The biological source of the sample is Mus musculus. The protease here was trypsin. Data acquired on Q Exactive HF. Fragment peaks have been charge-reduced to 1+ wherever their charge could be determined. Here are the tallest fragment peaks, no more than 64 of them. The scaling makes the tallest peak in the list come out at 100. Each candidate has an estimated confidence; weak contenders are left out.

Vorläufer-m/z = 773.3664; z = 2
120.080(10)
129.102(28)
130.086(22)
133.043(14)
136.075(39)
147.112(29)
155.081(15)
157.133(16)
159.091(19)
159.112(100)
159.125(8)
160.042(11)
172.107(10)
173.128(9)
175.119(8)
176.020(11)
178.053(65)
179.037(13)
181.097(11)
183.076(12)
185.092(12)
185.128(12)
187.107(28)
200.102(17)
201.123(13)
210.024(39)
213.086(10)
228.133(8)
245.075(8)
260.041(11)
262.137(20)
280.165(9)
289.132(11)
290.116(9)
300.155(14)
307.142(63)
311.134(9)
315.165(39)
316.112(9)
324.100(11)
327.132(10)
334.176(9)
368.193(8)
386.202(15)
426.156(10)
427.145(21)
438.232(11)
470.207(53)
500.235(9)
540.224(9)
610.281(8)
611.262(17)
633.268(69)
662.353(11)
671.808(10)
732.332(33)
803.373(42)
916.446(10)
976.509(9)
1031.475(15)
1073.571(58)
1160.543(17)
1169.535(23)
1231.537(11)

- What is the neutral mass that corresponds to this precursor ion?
  Mass (neutral) 1544.718 Da, computed as (m/z − 1.00728) × 2.

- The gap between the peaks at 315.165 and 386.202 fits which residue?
  Here the gap is 71.037, a match for alanine (A) with its residue mass of 71.037.

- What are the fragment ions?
  147.11 is y1 +K, 307.14 is y2 +C[Carbamidomethyl], 470.21 is y3 +Y, 633.27 is y4 +Y, 732.33 is y5 +V, 803.37 is y6 +A, 916.45 is y7 +L, 1031.48 is y8 +D, 187.11 is b2 +SV, 315.17 is b3 +Q, 386.20 is b4 +A, 129.10 is y1-H2O, 130.09 is y1-NH3, 289.13 is y2-H2O, 290.12 is y2-NH3, 368.19 is b4-H2O, 159.11 is a2, 157.13 is internal LA-CO, 172.11 is internal QA-CO, 185.13 is internal LA, 200.10 is internal QA, 228.13 is internal VQ, 245.08 is internal ED, 300.16 is internal DLA, 316.11 is internal AED, 324.10 is internal YC[Carbamidomethyl], 327.13 is internal YY, 334.18 is internal AVY, 133.04 is Imm-C(cam), 136.08 is Imm-Y

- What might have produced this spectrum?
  {"SVQAEDLAVYYC[Carbamidomethyl]K": "99%"}

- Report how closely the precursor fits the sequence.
  Calculation gives m/z 773.3663, hence an error of +0.1 ppm.